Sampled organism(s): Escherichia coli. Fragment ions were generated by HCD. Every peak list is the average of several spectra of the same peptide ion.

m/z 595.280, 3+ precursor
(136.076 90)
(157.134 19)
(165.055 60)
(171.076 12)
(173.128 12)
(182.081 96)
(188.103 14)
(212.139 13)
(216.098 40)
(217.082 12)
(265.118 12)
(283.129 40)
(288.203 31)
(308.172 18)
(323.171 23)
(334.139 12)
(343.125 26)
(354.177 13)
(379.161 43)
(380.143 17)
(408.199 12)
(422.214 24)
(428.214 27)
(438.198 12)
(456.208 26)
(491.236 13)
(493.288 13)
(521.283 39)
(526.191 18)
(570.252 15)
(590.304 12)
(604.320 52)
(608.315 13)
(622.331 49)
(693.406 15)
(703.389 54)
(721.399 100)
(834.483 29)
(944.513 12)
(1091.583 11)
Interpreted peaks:
136.076 imm Y
182.081 y1+
188.103 int NT-CO
216.098 int NT
217.082 int ES
265.118 y2-H2O+
283.129 y2+
308.172 b3+
379.161 y3-H2O+
380.143 y3-NH3+
408.199 int GHNV
422.214 b4+
493.288 a5+
521.283 b5+
604.320 b6-H2O+
622.331 b6+
693.406 a7+
703.389 b7-H2O+
721.399 b7+
834.483 b8+
Assignment: LGHNVTVIS[+79.9663]ESGINTY
Est. probability: 0.65
Could also be: LGHNVTVISES[+79.9663]GINTY (confidence 0.35)
The site of the modification is ambiguous.
Protein match: Tryptophan biosynthesis protein TrpCF (trpC, P00909) | Location: 206-221